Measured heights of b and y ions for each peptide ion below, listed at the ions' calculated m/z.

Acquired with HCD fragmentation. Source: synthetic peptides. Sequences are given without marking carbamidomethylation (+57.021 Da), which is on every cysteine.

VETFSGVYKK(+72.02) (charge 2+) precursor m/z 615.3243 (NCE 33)
219.13|0.009 = y1
229.12|0.896 = b2
330.17|0.187 = b3
347.23|0.542 = y2
377.21|0.007 = y6++
450.74|0.021 = y7++
510.29|0.506 = y3
564.27|0.007 = b5
609.36|0.084 = y4
621.29|0.017 = b6
666.38|0.432 = y5
720.36|0.008 = b7
753.41|1.000 = y6
900.48|0.421 = y7
1001.53|0.846 = y8
1011.51|0.025 = b9
1130.57|0.167 = y9

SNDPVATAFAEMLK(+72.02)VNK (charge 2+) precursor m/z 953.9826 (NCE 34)
147.11|0.565 = y1
202.08|0.448 = b2
261.16|0.767 = y2
317.11|0.809 = b3
360.22|0.481 = y3
414.16|0.415 = b4
513.23|0.365 = b5
560.34|1.000 = y4
584.27|0.427 = b6
673.42|0.390 = y5
685.32|0.187 = b7
804.46|0.345 = y6
933.51|0.447 = y7
1004.54|0.620 = y8
1151.61|0.727 = y9
1222.65|0.749 = y10
1323.70|0.552 = y11
1394.73|0.655 = y12

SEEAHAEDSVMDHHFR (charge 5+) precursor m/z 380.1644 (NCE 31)
175.12|0.408 = y1
217.08|0.311 = b2
230.13|0.104 = y3++
237.78|0.010 = y5+++
277.61|0.012 = b5++
281.46|0.007 = y6+++
298.66|0.539 = y4++
322.19|0.421 = y2
346.12|0.021 = b3
356.17|0.342 = y5++
377.65|0.036 = b7++
417.16|0.080 = b4
421.69|1.000 = y6++
435.17|0.092 = b8++
459.25|0.355 = y3
471.22|0.048 = y7++
478.68|0.086 = b9++
517.90|0.005 = y13+++
528.22|0.010 = b10++
554.22|0.030 = b5
596.31|0.259 = y4
625.26|0.020 = b6
711.33|0.103 = y5
754.30|0.060 = b7
869.33|0.121 = b8
956.36|0.021 = b9

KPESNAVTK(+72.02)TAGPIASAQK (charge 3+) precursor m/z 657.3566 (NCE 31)
147.11|0.348 = y1
217.12|0.019 = y4++
226.15|0.062 = b2
275.17|0.074 = y2
346.21|0.209 = y3
355.20|0.044 = b3
357.71|0.343 = y7++
363.69|0.052 = b7++
386.22|0.225 = y8++
433.24|0.352 = y4
442.23|0.081 = b4
472.26|0.069 = y10++
504.28|0.435 = y5
514.27|0.080 = b9++
564.80|0.177 = b10++
617.36|0.219 = y6
627.31|0.299 = b6
628.83|0.067 = b12++
677.35|0.036 = b13++
707.90|0.040 = y14++
714.41|0.542 = y7
726.38|0.700 = b7
769.41|0.014 = b15++
771.44|1.000 = y8
812.93|0.007 = b16++
827.43|0.360 = b8
842.47|0.513 = y9
872.96|0.011 = y17++
943.52|0.559 = y10
1027.54|0.093 = b9
1199.63|0.061 = b11
1244.68|0.086 = y12
1256.65|0.005 = b12

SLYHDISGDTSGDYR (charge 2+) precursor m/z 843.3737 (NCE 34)
175.12|0.293 = y1
201.12|0.118 = b2
338.18|1.000 = y2
453.21|0.032 = y3
501.25|0.111 = b4
597.26|0.034 = y5
616.27|0.354 = b5
617.27|0.100 = b12++
661.78|0.258 = y12++
698.31|0.304 = y6
729.36|0.083 = b6
743.32|0.084 = y13++
813.34|0.070 = y7
870.36|0.192 = y8
957.39|0.576 = y9
1070.47|0.486 = y10
1185.50|0.660 = y11
1322.56|0.203 = y12
1348.57|0.063 = b13
1485.62|0.059 = y13

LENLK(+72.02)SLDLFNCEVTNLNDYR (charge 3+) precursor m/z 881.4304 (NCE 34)
175.12|0.432 = y1
243.13|0.195 = b2
338.18|1.000 = y2
357.18|0.323 = b3
453.21|0.329 = y3
470.26|0.153 = b4
567.25|0.226 = y4
670.38|0.181 = b5
680.34|0.167 = y5
757.41|0.046 = b6
794.38|0.311 = y6
824.90|0.024 = b13++
870.49|0.024 = b7
895.43|0.833 = y7
924.96|0.370 = b15++
985.52|0.116 = b8
994.50|0.423 = y8
1098.60|0.057 = b9
1123.54|0.248 = y9
1153.05|0.159 = b19++

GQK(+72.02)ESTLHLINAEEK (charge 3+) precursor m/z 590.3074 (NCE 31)
147.11|0.081 = y1
186.09|0.150 = b2
276.16|0.079 = y2
386.20|0.087 = b3
405.20|0.011 = y3
476.24|0.023 = y4
477.26|0.076 = y8++
515.25|0.006 = b4
533.80|0.008 = y9++
584.32|0.015 = y10++
590.32|1.000 = b10++
602.28|0.001 = b5
627.84|0.065 = y11++
647.34|0.001 = b11++
682.86|0.001 = b12++
692.36|0.102 = y12++
703.36|0.074 = y6
747.38|0.002 = b13++
792.42|0.127 = y13++
816.45|0.114 = y7
953.51|0.052 = y8
1066.59|0.017 = y9
1167.64|0.009 = y10
1254.67|0.011 = y11
1293.68|0.001 = b11

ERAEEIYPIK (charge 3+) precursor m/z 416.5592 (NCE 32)
147.11|0.636 = y1
179.13|0.124 = y3++
260.20|0.207 = y2
260.66|0.049 = y4++
308.14|0.026 = b5++
317.20|0.024 = y5++
357.25|0.917 = y3
446.24|0.011 = y7++
486.23|0.156 = b4
520.31|0.630 = y4
615.27|1.000 = b5
633.40|0.092 = y5
728.36|0.417 = b6
762.44|0.027 = y6
891.42|0.079 = b7